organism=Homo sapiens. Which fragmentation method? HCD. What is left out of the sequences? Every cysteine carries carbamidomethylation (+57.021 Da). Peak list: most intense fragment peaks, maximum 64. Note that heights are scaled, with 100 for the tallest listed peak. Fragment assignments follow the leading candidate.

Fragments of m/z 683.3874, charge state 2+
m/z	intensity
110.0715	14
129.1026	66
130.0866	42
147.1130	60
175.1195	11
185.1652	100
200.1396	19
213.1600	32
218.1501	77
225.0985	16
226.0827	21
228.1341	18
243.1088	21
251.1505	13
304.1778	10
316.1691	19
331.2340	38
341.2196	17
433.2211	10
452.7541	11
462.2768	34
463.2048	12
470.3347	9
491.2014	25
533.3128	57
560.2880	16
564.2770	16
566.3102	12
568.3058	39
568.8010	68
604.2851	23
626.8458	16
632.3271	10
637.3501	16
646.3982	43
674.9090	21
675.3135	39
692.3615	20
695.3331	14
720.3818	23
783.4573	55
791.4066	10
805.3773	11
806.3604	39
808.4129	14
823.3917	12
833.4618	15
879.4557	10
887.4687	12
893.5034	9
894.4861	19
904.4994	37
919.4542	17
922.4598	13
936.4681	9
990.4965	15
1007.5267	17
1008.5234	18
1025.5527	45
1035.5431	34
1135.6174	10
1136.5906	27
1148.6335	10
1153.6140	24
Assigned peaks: 147.1130: y1, 218.1501: y2, 331.2340: y3, 462.2768: y4, 533.3128: y5, 646.3982: y6, 783.4573: y7, 1025.5527: y9, 1153.6140: y10, 626.8458: y11^2, 213.1600: b2, 341.2196: b3, 720.3818: b6, 833.4618: b7, 904.4994: b8, 452.7541: b8^2, 1035.5431: b9, 1148.6335: b10, 129.1026: y1-18, 130.0866: y1-17, 200.1396: y2-18, 894.4861: y8-17, 1008.5234: y9-17, 1136.5906: y10-17, 568.8010: y10-17^2, 887.4687: b8-17, 566.3102: b10-17^2, 185.1652: a2, 228.1341: internal VQ, 243.1088: internal QN, 251.1505: internal HL, 316.1691: internal LAM, 110.0715: imm. H
Sequences that fit:
1) IVQNQHLAMLAK [0.99]
Modifications: none; Chemical formula: C60H104N18O16S; Share of listed intensity explained: 68%; Backbone bonds with an ion: 10 of 11; Source protein: Ribonuclease 3 (DROSHA, Q9NRR4); Protein positions: 1003-1014; Species: Homo sapiens